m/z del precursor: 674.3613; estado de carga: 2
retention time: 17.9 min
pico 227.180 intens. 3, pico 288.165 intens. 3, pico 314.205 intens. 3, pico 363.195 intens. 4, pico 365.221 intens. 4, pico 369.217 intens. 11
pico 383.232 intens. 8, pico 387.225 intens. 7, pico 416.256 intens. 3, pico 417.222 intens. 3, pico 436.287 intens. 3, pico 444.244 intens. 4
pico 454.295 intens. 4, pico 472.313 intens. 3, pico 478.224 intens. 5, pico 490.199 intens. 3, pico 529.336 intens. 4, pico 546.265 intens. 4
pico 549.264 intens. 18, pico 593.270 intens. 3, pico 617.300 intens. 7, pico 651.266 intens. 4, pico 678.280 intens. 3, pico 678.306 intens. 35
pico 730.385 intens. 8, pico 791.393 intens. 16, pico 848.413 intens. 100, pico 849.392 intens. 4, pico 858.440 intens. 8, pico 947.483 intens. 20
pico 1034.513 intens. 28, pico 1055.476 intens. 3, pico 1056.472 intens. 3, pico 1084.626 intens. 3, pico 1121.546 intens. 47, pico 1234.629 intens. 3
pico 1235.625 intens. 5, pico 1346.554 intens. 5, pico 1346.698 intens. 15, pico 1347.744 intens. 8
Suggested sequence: ILSSVGIEADSTR
P(correct): 99%
Modifications: none; Molecular formula: C56H98N16O22; Theoretical neutral mass: 1346.7042 Da; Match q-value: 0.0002; Observed mass: 1346.708 Da
Fragment ions:
| m/z | ion |
|---|---|
| 314.205 | b3 |
| 363.195 | y3 |
| 383.232 | b4-18 |
| 387.225 | LSSV internal |
| 478.224 | y4 |
| 549.264 | y5 |
| 678.306 | y6 |
| 791.393 | y7 |
| 848.413 | y8 |
| 947.483 | y9 |
| 1034.513 | y10 |
| 1121.546 | y11 |
| 1234.629 | y12 |

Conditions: The peptides come from proteins digested with trypsin. Spectra were acquired on timsTOF Pro.